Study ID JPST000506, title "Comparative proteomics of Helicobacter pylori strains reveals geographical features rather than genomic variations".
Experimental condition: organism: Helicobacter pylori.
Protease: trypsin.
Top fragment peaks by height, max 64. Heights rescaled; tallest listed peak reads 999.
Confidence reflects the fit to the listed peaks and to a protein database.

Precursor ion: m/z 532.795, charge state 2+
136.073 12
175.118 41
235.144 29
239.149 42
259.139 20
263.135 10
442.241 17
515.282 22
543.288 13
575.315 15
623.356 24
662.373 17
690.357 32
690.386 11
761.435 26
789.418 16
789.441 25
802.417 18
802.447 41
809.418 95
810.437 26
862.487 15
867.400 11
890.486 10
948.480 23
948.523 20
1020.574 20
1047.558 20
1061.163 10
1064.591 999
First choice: VRGETFVTR 99%
PTMs: none
Monoisotopic mass: 1063.5774 Da
Share of listed intensity explained: 81%
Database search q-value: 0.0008
Observed mass: 1063.575 Da
What each peak is:
136.073 12 [n/a]
175.118 41 [y_1]
235.144 29 [n/a]
239.149 42 [b_2-NH3]
259.139 20 [y_2-NH3]
263.135 10 [n/a]
442.241 17 [b_4]
515.282 22 [n/a]
543.288 13 [b_5]
575.315 15 [n/a]
623.356 24 [y_5]
662.373 17 [n/a]
690.357 32 [b_6]
690.386 11 [n/a]
761.435 26 [a_7]
789.418 16 [b_7]
789.441 25 [n/a]
802.417 18 [n/a]
802.447 41 [n/a]
809.418 95 [y_7]
810.437 26 [n/a]
862.487 15 [n/a]
867.400 11 [n/a]
890.486 10 [b_8]
948.480 23 [y_8-NH3]
948.523 20 [n/a]
1020.574 20 [n/a]
1047.558 20 [n/a]
1061.163 10 [n/a]
1064.591 999 [parent]